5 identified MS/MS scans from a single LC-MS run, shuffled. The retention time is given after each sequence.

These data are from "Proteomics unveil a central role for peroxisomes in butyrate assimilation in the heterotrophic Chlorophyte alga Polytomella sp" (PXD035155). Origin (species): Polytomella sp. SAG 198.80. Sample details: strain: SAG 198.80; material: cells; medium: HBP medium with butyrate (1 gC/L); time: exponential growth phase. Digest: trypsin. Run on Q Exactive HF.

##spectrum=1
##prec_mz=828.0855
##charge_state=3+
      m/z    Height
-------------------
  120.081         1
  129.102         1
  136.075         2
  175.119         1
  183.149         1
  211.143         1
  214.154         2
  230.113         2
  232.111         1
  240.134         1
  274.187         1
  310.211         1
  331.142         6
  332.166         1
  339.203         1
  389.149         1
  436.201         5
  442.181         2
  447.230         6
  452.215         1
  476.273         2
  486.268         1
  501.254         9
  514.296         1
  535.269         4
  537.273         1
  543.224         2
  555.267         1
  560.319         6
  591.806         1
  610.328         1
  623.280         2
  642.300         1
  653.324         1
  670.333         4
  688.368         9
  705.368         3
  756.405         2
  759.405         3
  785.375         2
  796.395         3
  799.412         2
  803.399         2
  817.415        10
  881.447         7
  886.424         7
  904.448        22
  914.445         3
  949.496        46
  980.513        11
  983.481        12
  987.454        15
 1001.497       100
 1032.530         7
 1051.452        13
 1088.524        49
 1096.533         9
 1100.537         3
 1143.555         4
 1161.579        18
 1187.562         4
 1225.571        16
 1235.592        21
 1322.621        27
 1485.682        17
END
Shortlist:
1. QLGC(cam)TKPIVYSFSPSEQLSANR	99%
Identified fragments: 1001.497 y9, 1088.524 y10, 1322.621 y12, 904.448 y8, 1235.592 y11, 1485.682 y13, 983.481 y9-H2O, 980.513 b9-NH3, 817.415 y7, 688.368 y6, 501.254 y9^2+, 881.447 b8-NH3, 886.424 y8-H2O, 560.319 y5, 447.230 y4, 331.142 int(LGC(cam)), 670.333 b6-H2O, 799.412 y7-H2O, 442.181 b4-NH3, 214.154 a2, 543.224 b5-NH3, 136.075 imm. Y, 175.119 y1, 120.081 imm. F, 310.211 int(PIV), 211.143 int(PI), 183.149 int(PI-CO)
Retention time: 31.2 min

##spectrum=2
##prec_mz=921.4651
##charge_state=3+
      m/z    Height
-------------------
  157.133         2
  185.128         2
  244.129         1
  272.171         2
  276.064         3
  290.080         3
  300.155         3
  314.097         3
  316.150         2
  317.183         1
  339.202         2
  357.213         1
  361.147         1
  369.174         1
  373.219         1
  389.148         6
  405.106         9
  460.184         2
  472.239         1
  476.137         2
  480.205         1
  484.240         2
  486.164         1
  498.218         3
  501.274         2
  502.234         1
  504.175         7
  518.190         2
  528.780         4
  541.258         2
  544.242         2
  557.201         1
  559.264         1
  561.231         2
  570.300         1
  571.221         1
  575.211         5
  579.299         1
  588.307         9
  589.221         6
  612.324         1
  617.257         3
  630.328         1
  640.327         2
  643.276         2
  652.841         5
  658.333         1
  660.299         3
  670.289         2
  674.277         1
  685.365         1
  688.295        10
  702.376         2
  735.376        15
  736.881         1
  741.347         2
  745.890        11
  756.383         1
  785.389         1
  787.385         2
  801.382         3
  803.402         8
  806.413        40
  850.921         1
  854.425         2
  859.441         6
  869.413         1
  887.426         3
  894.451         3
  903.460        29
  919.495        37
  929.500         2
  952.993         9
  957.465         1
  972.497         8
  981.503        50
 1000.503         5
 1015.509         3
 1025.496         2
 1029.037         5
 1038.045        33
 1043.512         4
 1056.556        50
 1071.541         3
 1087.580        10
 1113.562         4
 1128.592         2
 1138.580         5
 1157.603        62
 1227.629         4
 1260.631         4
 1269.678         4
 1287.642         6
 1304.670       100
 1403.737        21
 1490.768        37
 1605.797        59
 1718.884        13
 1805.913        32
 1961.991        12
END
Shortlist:
1. ALDC(cam)EVIGVSIDSVFTHLAFSQTPR	99%
Identified fragments: 1304.670 y11, 1056.556 y9, 981.503 y18^2+, 806.413 y7, 1490.768 y13, 919.495 y8, 1038.045 y19^2+, 1805.913 y16, 903.460 y16^2+, 1403.737 y12, 735.376 y6, 1718.884 y15, 1961.991 y18, 745.890 y13^2+, 688.295 b6, 1087.580 y20^2+, 588.307 y5, 952.993 y17^2+, 405.106 int(DC(cam)E), 972.497 y18-H2O^2+, 803.402 y14^2+, 504.175 int(DC(cam)EV), 389.148 int(LDC(cam)), 589.221 b5, 1287.642 y11-NH3, 1029.037 y19-H2O^2+, 652.841 y11^2+, 528.780 y9^2+, 894.451 y16-H2O^2+, 290.080 int(C(cam)E), 300.155 b3, 660.299 a6, 801.382 b7, 276.064 int(DC(cam)), 460.184 b4, 501.274 y4, 670.289 b6-H2O, 702.376 y12^2+, 561.231 a5, 272.171 y2, 316.150 int(SID), 157.133 a2, 185.128 b2, 518.190 int(LDC(cam)E), 736.881 y13-H2O^2+, 570.300 y5-H2O, 373.219 y3, 579.299 y10^2+, 502.234 int(C(cam)EVI), 357.213 int(IGVS), 957.465 b9, 244.129 int(GVS), 571.221 b5-H2O
Retention time: 63.6 min

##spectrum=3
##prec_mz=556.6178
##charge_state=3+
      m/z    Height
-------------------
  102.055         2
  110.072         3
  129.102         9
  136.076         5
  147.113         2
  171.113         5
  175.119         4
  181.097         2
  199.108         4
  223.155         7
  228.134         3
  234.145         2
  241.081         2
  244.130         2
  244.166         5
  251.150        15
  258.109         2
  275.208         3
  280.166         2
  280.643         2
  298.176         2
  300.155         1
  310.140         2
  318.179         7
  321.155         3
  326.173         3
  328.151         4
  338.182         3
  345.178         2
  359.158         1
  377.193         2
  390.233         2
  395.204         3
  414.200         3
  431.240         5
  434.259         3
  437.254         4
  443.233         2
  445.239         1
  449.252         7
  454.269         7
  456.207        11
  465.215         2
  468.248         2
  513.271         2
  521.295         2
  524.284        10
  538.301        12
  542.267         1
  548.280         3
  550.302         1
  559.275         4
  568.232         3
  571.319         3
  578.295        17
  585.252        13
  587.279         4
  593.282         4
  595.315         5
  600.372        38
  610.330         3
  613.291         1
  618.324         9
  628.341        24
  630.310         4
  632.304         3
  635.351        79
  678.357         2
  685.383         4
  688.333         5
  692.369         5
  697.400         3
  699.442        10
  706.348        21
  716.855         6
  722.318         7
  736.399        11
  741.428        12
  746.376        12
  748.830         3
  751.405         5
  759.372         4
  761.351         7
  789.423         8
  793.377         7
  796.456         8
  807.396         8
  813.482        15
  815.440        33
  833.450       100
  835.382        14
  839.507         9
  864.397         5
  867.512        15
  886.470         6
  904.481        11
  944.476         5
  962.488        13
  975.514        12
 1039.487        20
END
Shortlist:
1. HLPTEQEPTPTVYR	99%
Identified fragments: 833.450 y7, 635.351 y5, 815.440 y7-H2O, 706.348 b6, 578.295 b5, 251.150 b2, 835.382 b7, 585.252 int(PTEQE), 962.488 y8, 538.301 y4, 736.399 y6, 456.207 int(PTEQ), 618.324 y5-NH3, 807.396 a7, 223.155 a2, 318.179 y5^2+, 449.252 b4, 944.476 y8-H2O, 431.240 b4-H2O, 688.333 b6-H2O, 171.113 int(PT-CO), 136.076 imm. Y, 437.254 y3, 175.119 y1, 199.108 int(PT), 328.151 int(PTE), 110.072 imm. H, 321.155 y2-NH3, 338.182 y2, 258.109 int(EQ), 310.140 int(PTE-H2O), 181.097 int(PT-H2O), 678.357 a6, 102.055 imm. E, 280.166 int(PTV-H2O), 280.643 b5-H2O^2+, 298.176 int(PTV), 359.158 int(TEQ), 550.302 a5
Apparently also in the isolation window: ADLNVPLDKK [z=2] - 147.113 y1, 275.208 y2, 300.155 b3, 390.233 y3, 414.200 b4, 513.271 b5, 600.372 y5, 699.442 y6, 813.482 y7
Retention time: 13.9 min

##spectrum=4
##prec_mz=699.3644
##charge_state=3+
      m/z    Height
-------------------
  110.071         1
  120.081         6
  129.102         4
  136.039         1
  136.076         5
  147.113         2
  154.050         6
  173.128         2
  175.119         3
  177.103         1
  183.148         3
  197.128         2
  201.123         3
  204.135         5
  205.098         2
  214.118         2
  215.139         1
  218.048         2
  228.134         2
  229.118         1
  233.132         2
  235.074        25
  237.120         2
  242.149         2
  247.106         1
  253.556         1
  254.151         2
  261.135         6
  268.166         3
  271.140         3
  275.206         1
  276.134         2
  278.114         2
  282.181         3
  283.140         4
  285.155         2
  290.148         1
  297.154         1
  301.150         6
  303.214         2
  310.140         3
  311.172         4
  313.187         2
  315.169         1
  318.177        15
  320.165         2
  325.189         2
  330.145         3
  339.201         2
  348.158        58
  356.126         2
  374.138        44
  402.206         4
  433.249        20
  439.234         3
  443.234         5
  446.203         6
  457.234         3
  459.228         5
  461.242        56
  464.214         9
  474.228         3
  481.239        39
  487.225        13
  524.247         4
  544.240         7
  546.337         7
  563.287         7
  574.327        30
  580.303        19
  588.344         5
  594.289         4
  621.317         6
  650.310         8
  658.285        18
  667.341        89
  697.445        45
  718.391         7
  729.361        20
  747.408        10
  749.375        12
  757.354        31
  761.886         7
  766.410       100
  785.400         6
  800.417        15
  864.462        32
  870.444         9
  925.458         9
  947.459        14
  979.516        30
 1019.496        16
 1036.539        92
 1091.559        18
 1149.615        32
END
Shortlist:
1. SM(ox)LIIPEM(ox)IGNVVSVYNGK	99%
Identified fragments: 766.410 y7, 1036.539 y10, 667.341 y6, 348.158 b3, 461.242 b4, 374.138 int(PEM(ox)), 481.239 y4, 1149.615 y11, 979.516 y9, 574.327 b5, 235.074 b2, 433.249 a4, 580.303 y5, 658.285 int(PEM(ox)IGN), 318.177 y3, 800.417 b7, 947.459 b8, 487.225 int(IPEM(ox)), 749.375 y7-NH3, 464.214 y4-NH3, 650.310 y6-NH3, 761.886 y14^2+, 563.287 y5-NH3, 544.240 int(PEM(ox)IG), 301.150 y3-NH3, 136.076 imm. Y, 443.234 b4-H2O, 204.135 y2, 129.102 y1-H2O, 271.140 int(GNV), 330.145 b3-H2O, 356.126 int(PEM(ox)-H2O), 278.114 int(YN), 214.118 int(NV), 147.113 y1, 285.155 int(IGN), 313.187 int(NVV), 320.165 a3
Retention time: 48.0 min

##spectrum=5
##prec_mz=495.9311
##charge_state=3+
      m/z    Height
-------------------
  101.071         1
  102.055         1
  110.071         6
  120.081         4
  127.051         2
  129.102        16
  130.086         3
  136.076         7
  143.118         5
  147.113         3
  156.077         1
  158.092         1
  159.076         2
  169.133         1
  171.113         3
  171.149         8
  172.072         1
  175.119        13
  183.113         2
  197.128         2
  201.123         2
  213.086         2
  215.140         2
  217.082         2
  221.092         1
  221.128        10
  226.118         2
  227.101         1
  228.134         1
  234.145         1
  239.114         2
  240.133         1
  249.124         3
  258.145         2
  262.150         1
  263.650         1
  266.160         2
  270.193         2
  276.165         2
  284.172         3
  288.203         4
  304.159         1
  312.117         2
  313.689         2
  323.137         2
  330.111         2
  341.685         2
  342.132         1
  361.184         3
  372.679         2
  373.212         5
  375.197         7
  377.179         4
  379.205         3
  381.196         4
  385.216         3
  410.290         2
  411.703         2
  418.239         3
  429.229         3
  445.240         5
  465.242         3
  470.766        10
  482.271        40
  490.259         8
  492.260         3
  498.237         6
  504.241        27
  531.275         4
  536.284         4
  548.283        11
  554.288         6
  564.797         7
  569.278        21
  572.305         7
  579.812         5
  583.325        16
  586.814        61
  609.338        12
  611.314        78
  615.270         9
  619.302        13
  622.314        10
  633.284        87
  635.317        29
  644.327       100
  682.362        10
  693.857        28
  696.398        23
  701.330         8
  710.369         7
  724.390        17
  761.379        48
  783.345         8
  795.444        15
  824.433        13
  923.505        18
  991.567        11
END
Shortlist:
1. VVDTMVNTPRPTR	99%
Identified fragments: 644.327 y11^2+, 586.814 y10^2+, 635.317 y11-H2O^2+, 693.857 y12^2+, 923.505 y8-NH3, 175.119 y1, 824.433 y7-NH3, 609.338 y5-NH3, 548.283 b10-H2O^2+, 470.766 y8^2+, 171.149 a2, 490.259 p-NH3^3+, 373.212 y3, 536.284 y9^2+, 313.689 y5^2+, 276.165 y2, 158.092 y1-NH3
Apparently also in the isolation window: RIPDELKEEAER [z=3] - 270.193 b2, 304.159 y2, 375.197 y3, 482.271 b4, 504.241 y4, 611.314 b5, 633.284 y5, 724.390 b6, 761.379 y6
Retention time: 12.1 min